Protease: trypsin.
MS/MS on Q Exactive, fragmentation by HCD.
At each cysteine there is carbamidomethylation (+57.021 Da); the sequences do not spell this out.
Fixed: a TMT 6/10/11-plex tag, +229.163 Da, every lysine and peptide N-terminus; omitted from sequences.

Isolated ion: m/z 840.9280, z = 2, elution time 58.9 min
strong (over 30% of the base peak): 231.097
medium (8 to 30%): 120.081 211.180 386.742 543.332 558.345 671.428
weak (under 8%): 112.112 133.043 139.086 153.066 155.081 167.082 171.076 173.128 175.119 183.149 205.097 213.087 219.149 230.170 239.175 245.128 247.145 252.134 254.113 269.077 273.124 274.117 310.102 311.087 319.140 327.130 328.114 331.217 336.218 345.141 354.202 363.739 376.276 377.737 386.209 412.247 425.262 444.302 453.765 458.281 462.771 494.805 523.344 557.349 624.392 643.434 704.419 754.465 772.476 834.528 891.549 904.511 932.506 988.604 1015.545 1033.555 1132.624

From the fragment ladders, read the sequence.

At charge 2+, a precursor m/z of 840.9280 gives a neutral mass of 1679.841 Da.

b ladder, starting at 1.007 for a proton, read from the N-terminus:
b1 331.217: +330.210 = T with the terminal +229.16
b2 444.302: +113.085 = L/I
b3 558.345: +114.043 = N
b4 671.428: +113.083 = L/I
b5 772.476: +101.048 = T
b6 932.506: +160.030 = C(+57.02)
b7 1033.555: +101.049 = T
b8 1132.624: +99.069 = V
Delta mass, final b ion to full peptide (MH+ minus water): 530.21 = a stretch that the mass alone does not identify

Result: TLNLTCTV<gap 530.21>, incomplete where a mass is shown. Read L as L or I.

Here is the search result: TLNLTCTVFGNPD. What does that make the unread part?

Gap 530.21 -> FGNPD (530.213)
The peptide's calculated mass is 1679.839 Da.

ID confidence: near certain
Matched peaks: Imm-F at 120.08 | Imm-C(cam) at 133.04 | int. FG at 205.10 | y2-18 at 213.09 | int. VF-28 at 219.15 | tag ion at 230.17 | y2 at 231.10 | int. VF at 247.15 | int. FGN at 319.14 | y3-18 at 327.13 | y3-17 at 328.11 | b1 at 331.22 | y3 at 345.14 | b2 at 444.30 | b3 at 558.35 | a4 at 643.43 | b4 at 671.43 | b5-18 at 754.47 | b5 at 772.48 | a6 at 904.51 | b6 at 932.51 | b7-18 at 1015.55 | b7 at 1033.56 | b8 at 1132.62